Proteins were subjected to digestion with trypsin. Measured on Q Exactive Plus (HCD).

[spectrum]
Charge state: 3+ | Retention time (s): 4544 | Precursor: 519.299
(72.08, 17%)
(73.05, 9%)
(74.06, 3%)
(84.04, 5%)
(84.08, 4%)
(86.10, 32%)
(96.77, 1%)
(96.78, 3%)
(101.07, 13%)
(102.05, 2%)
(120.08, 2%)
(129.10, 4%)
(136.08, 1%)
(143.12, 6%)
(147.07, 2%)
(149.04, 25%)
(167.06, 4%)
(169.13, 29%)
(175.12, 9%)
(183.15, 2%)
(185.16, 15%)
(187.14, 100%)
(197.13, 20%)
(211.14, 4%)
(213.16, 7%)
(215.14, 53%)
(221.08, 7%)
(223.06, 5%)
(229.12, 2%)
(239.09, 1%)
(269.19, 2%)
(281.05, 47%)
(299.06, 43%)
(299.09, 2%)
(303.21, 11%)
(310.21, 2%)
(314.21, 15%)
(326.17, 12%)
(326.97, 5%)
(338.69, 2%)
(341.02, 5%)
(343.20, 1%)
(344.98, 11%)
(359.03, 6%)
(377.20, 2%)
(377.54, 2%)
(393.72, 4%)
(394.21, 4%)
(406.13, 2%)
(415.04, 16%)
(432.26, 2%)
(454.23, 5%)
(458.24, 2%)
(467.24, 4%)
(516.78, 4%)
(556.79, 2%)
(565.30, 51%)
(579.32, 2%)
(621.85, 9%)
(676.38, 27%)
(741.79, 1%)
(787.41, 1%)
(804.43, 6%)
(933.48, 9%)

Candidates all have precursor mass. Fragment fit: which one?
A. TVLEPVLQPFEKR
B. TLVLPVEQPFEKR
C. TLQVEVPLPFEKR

Candidate B. The b and y ion matches total 9 for A, 14 for B and 8 for C.

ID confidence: 99%
Annotated peaks: 72.08 is Imm-V, 74.06 is a1, 84.04 is Imm-E-18, 84.08 is Imm-K-17, 86.10 is Imm-L/I, 101.07 is Imm-Q, 102.05 is Imm-E, 120.08 is Imm-F, 175.12 is y1, 183.15 is internal LP-28, 185.16 is internal LV-28, 187.14 is a2, 197.13 is b2-18, 211.14 is internal LP, 213.16 is internal LV, 215.14 is b2, 229.12 is internal VE, 303.21 is y2, 310.21 is internal VLP, 314.21 is b3, 326.17 is internal PVE, 338.69 is y5(2+), 393.72 is y6-18(2+), 394.21 is y6-17(2+), 432.26 is y3, 454.23 is internal PVEQ, 458.24 is y7-18(2+), 467.24 is y7(2+), 516.78 is y8(2+), 556.79 is y9-17(2+), 565.30 is y9(2+), 579.32 is y4, 621.85 is y10(2+), 676.38 is y5, 787.41 is y6-17, 804.43 is y6, 933.48 is y7